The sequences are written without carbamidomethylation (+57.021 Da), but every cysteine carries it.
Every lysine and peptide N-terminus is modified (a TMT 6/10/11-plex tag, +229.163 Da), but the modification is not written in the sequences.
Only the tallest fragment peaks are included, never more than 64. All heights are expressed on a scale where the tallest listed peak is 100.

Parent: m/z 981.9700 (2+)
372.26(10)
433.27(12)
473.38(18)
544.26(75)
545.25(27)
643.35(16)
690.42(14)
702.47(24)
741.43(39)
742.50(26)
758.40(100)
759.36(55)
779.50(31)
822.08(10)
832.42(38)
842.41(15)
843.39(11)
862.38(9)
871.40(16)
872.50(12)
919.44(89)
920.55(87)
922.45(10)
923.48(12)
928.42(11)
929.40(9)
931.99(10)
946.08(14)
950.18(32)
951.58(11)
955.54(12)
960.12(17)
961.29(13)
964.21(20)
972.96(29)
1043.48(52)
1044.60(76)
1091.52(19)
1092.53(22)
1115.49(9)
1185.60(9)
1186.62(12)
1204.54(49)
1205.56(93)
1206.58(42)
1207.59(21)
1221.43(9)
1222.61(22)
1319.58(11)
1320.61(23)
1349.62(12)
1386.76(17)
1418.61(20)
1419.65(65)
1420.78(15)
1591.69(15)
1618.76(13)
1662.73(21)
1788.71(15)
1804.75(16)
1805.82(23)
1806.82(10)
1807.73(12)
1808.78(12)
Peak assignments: no ion series assigned
Best hit: unknown

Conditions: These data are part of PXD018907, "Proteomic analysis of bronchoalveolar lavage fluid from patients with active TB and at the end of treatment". The biological material was derived from Homo sapiens. Sample details: material: bronchoalveolar lavage fluid supernatant; mixed groups: active TB pretreatment and end of treatment in one TMT set; extract: albumin and IgG depleted, C18 StageTip fractionated peptides; fraction: fraction 3. Digestion was done with trypsin. Instrument: Orbitrap Fusion Lumos; fragmentation: CID. Expect fragment mass errors of up to 0.5 m/z.